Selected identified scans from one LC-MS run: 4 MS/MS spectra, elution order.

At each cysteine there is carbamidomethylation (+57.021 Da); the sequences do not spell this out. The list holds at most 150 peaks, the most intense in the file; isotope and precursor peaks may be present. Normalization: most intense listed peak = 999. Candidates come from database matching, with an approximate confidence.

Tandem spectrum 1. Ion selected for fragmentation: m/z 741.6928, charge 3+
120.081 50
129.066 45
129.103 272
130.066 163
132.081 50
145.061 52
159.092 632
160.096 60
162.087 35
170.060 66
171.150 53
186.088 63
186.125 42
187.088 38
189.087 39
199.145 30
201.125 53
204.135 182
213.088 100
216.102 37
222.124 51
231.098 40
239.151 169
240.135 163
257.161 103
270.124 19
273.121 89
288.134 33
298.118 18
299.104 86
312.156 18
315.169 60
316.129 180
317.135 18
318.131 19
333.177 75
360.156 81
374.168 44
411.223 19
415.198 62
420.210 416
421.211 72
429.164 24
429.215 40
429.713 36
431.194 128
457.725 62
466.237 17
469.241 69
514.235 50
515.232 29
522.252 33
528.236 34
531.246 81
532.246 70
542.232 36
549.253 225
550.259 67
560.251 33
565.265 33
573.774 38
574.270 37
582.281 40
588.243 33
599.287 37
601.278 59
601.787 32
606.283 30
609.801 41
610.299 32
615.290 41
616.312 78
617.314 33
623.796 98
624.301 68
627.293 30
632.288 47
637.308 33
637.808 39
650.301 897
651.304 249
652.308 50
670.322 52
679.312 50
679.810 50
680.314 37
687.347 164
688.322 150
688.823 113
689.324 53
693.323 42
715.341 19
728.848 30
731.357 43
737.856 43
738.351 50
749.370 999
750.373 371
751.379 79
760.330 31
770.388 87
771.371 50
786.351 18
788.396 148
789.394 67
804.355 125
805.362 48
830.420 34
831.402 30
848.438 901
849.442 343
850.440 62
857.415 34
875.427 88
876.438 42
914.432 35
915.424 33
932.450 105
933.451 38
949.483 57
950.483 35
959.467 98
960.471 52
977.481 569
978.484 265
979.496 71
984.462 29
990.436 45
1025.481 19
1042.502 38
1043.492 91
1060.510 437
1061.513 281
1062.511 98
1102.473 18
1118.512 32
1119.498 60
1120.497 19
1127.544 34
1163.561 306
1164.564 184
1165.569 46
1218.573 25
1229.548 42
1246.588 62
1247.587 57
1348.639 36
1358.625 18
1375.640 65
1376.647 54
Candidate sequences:
- KQPDFATSGQWEVVTESEGK (confidence 0.99)
Modified residues: none
Mass error: +3.3 ppm
Observed mass: 2222.057 Da
Ions assigned: b(2)-H2O++ 120.081 | y(1)-H2O+ 129.103 | internal SG 145.061 | Imm-W 159.092 | Imm-W M+1 160.096 | internal VV-CO 171.150 | internal GQ 186.088 | y(2)-H2O+ 186.125 | internal TS 189.087 | internal VV 199.145 | internal VT 201.125 | y(2)+ 204.135 | internal PD 213.088 | internal TE 231.098 | b(2)-H2O+ 239.151 | b(2)-NH3+ 240.135 | b(2)+ 257.161 | internal SGQ 273.121 | internal WE-CO 288.134 | internal WE-H2O 298.118 | y(3)-H2O+ 315.169 | internal WE 316.129 | internal WE M+1 317.135 | internal TES 318.131 | y(3)+ 333.177 | internal PDF 360.156 | internal TSGQ 374.168 | internal WEV 415.198 | y(4)+ 420.210 | y(4)+ M+1 421.211 | b(8)-H2O++ 429.215 | b(8)-H2O++ M+1 429.713 | internal PDFA 431.194 | b(9)-H2O++ 457.725 | b(4)+ 469.241 | y(5)-H2O+ 531.246 | y(5)+ 549.253 | y(5)+ M+1 550.259 | y(10)-NH3++ 573.774 | y(10)-NH3++ M+1 574.270 | y(10)++ 582.281 | b(5)-NH3+ 599.287 | b(11)-NH3++ 615.290 | b(5)+ 616.312 | b(5)+ M+1 617.314 | b(11)++ 623.796 | b(11)++ M+1 624.301 | y(6)-H2O+ 632.288 | y(11)-H2O++ 637.308 | y(11)-H2O++ M+1 637.808 | y(6)+ 650.301 | y(6)+ M+1 651.304 | y(6)+ M+2 652.308 | b(6)-NH3+ 670.322 | b(12)-H2O++ 679.312 | b(12)-NH3++ 679.810 | b(12)-NH3++ M+1 680.314 | b(6)+ 687.347 | b(12)++ 688.322 | b(12)++ M+1 688.823 | b(12)++ M+2 689.324 | b(13)-H2O++ 728.848 | y(7)-H2O+ 731.357 | b(13)++ 737.856 | b(13)++ M+1 738.351 | y(7)+ 749.370 | y(7)+ M+1 750.373 | y(7)+ M+2 751.379 | b(7)-H2O+ 770.388 | b(7)-NH3+ 771.371 | b(7)+ 788.396 | b(7)+ M+1 789.394 | y(8)-H2O+ 830.420 | y(8)+ 848.438 | y(8)+ M+1 849.442 | y(8)+ M+2 850.440 | b(8)-H2O+ 857.415 | b(8)+ 875.427 | b(8)+ M+1 876.438 | b(9)-H2O+ 914.432 | b(9)-NH3+ 915.424 | b(9)+ 932.450 | b(9)+ M+1 933.451 | y(9)-H2O+ 959.467 | y(9)-H2O+ M+1 960.471 | y(9)+ 977.481 | y(9)+ M+1 978.484 | y(9)+ M+2 979.496 | b(10)-H2O+ 1042.502 | b(10)+ 1060.510 | b(10)+ M+1 1061.513 | b(10)+ M+2 1062.511 | y(10)+ 1163.561 | y(10)+ M+1 1164.564 | y(10)+ M+2 1165.569 | b(11)+ 1246.588 | b(11)+ M+1 1247.587 | y(12)+ 1348.639 | b(12)+ 1375.640 | b(12)+ M+1 1376.647

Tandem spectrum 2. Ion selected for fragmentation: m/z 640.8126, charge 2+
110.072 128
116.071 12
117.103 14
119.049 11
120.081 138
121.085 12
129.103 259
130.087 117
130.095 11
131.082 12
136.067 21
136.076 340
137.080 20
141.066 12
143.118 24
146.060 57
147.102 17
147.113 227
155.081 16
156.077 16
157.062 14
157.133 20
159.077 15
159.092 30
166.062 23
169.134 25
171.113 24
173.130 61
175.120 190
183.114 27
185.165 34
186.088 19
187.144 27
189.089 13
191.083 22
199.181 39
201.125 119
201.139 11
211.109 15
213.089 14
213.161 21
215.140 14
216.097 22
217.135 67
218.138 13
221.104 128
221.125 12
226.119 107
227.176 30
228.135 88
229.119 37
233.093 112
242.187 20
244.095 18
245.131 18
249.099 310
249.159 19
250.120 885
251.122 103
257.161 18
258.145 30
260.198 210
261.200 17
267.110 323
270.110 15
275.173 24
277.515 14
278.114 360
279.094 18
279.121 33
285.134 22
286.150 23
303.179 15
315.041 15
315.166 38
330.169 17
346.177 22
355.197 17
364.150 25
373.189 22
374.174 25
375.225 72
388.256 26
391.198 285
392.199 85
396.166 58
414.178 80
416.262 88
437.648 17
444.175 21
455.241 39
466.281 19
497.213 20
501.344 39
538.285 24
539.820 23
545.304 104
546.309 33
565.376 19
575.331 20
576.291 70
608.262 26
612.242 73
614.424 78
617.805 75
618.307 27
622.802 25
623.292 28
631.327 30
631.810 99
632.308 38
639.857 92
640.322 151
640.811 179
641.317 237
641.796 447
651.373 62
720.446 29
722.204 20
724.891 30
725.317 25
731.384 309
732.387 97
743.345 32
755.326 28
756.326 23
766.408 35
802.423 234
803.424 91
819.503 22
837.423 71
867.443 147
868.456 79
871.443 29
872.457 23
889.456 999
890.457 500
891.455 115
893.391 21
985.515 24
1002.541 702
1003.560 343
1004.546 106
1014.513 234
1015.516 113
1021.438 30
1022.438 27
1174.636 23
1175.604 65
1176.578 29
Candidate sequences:
- NYISAWELQR with an M+1 precursor (confidence 0.90)
Modified residues: none
Observed mass: 1279.611 Da (M+1 peak)
Ions assigned: internal SA-CO 131.082 | Imm-Y 136.076 | Imm-Y M+1 137.080 | internal SA-H2O 141.066 | internal SA 159.077 | Imm-W 159.092 | internal IS-CO 173.130 | y(1)+ 175.120 | internal IS-H2O 183.114 | internal IS 201.125 | a(2)+ 250.120 | a(2)+ M+1 251.122 | b(2)+ 278.114 | b(2)+ M+1 279.121 | y(2)-NH3+ 286.150 | y(2)+ 303.179 | b(3)-H2O+ 373.189 | b(3)-NH3+ 374.174 | b(3)+ 391.198 | b(3)+ M+1 392.199 | y(3)+ 416.262 | y(4)+ 545.304 | y(4)+ M+1 546.309 | prec-H2O++ 631.327 | prec-NH3++ 631.810 | prec-NH3++ M+1 632.308 | y(5)+ 731.384 | y(5)+ M+1 732.387 | y(6)+ 802.423 | y(6)+ M+1 803.424 | y(7)-H2O+ 871.443 | y(7)+ 889.456 | y(7)+ M+1 890.457 | y(7)+ M+2 891.455 | y(8)-NH3+ 985.515 | y(8)+ 1002.541

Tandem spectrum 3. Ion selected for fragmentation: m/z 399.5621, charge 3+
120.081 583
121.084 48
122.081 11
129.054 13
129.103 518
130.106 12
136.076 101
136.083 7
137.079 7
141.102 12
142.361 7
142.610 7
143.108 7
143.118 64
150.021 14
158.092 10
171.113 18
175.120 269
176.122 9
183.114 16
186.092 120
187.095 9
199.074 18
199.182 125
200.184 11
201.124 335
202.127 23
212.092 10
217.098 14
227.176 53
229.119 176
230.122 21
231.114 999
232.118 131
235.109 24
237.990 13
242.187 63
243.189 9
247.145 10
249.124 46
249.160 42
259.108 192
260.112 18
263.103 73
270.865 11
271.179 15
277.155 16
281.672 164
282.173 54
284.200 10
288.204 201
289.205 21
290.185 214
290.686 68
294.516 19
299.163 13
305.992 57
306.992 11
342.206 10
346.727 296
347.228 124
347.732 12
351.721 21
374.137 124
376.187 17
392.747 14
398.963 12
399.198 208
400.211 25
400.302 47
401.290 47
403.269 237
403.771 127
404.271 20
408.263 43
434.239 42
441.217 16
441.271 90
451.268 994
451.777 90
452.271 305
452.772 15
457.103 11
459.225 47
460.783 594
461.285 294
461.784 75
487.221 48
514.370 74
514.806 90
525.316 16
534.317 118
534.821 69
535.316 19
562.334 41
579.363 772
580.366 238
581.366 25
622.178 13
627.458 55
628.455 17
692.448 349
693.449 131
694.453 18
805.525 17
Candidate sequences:
- EFDLLKYIR (confidence 0.99)
Modified residues: none
Mass error: +3.6 ppm
Observed mass: 1195.664 Da
Ions assigned: Imm-F 120.081 | Imm-F M+1 121.084 | Imm-Y 136.076 | Imm-Y M+1 137.079 | y(1)-NH3+ 158.092 | y(1)+ 175.120 | y(1)+ M+1 176.122 | internal LL-CO 199.182 | internal LL-CO M+1 200.184 | internal DL-CO 201.124 | internal DL-CO M+1 202.127 | internal LL 227.176 | internal DL 229.119 | internal DL M+1 230.122 | internal FD-CO 235.109 | internal LK 242.187 | internal LK M+1 243.189 | a(2)+ 249.124 | internal YI-CO 249.160 | b(2)-H2O+ 259.108 | b(2)-H2O+ M+1 260.112 | internal FD 263.103 | y(2)-NH3+ 271.179 | internal YI 277.155 | y(4)-NH3++ 281.672 | y(4)-NH3++ M+1 282.173 | y(2)+ 288.204 | y(2)+ M+1 289.205 | y(4)++ 290.185 | y(4)++ M+1 290.686 | internal DLL 342.206 | y(5)++ 346.727 | y(5)++ M+1 347.228 | y(5)++ M+2 347.732 | b(3)-H2O+ 374.137 | internal FDL 376.187 | y(6)++ 403.269 | y(6)++ M+1 403.771 | y(6)++ M+2 404.271 | y(3)-NH3+ 434.239 | y(3)+ 451.268 | y(7)-H2O++ 451.777 | y(3)+ M+1 452.271 | y(7)++ 460.783 | y(7)++ M+1 461.285 | y(7)++ M+2 461.784 | b(4)-H2O+ 487.221 | y(8)-H2O++ 525.316 | y(8)++ 534.317 | y(8)++ M+1 534.821 | y(4)-NH3+ 562.334 | y(4)+ 579.363 | y(4)+ M+1 580.366 | y(4)+ M+2 581.366 | y(5)+ 692.448 | y(5)+ M+1 693.449 | y(5)+ M+2 694.453 | y(6)+ 805.525

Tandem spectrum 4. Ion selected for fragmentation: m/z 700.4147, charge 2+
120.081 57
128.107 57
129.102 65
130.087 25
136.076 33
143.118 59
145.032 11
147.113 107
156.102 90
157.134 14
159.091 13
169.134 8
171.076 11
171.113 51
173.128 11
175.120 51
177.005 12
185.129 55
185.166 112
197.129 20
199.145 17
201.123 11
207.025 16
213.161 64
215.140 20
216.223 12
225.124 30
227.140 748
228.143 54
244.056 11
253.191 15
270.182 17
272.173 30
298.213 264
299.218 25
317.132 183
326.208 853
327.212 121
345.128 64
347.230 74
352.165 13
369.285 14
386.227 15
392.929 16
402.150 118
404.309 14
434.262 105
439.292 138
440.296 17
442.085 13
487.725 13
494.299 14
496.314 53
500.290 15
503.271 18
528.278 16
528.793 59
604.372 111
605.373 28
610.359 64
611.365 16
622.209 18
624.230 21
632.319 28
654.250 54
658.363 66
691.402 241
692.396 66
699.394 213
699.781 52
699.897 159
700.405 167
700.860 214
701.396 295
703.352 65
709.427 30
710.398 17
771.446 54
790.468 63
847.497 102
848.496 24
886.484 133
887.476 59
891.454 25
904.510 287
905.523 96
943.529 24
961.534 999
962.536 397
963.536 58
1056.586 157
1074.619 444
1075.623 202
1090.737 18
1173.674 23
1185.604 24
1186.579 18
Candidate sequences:
- (ac)-IAVIGGGVSGLSSIK (confidence 0.99)
Modified residues: acetylation on the N-terminus
Mass error: +4.7 ppm
Observed mass: 1398.815 Da
Ions assigned: a(1)+ 128.107 | y(1)-H2O+ 129.102 | y(1)-NH3+ 130.087 | internal AV-CO 143.118 | y(1)+ 147.113 | b(1)+ 156.102 | internal AV 171.113 | internal LS-CO 173.128 | internal VI-CO 185.166 | a(2)+ 199.145 | internal LS 201.123 | internal VI 213.161 | b(2)+ 227.140 | b(2)+ M+1 228.143 | internal VIG 270.182 | a(3)+ 298.213 | a(3)+ M+1 299.218 | b(3)+ 326.208 | b(3)+ M+1 327.212 | y(3)+ 347.230 | y(4)+ 434.262 | b(4)+ 439.292 | b(4)+ M+1 440.296 | b(5)+ 496.314 | y(6)+ 604.372 | y(6)+ M+1 605.373 | b(7)+ 610.359 | b(7)+ M+1 611.365 | y(7)+ 691.402 | b(8)+ 709.427 | y(8)+ 790.468 | y(9)+ 847.497 | y(9)+ M+1 848.496 | y(10)+ 904.510 | y(11)-H2O+ 943.529 | y(11)+ 961.534 | y(11)+ M+1 962.536 | y(11)+ M+2 963.536 | y(12)+ 1074.619 | y(12)+ M+1 1075.623

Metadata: Organism(s): Homo sapiens. Protease: trypsin. Ion dissociation was performed by HCD.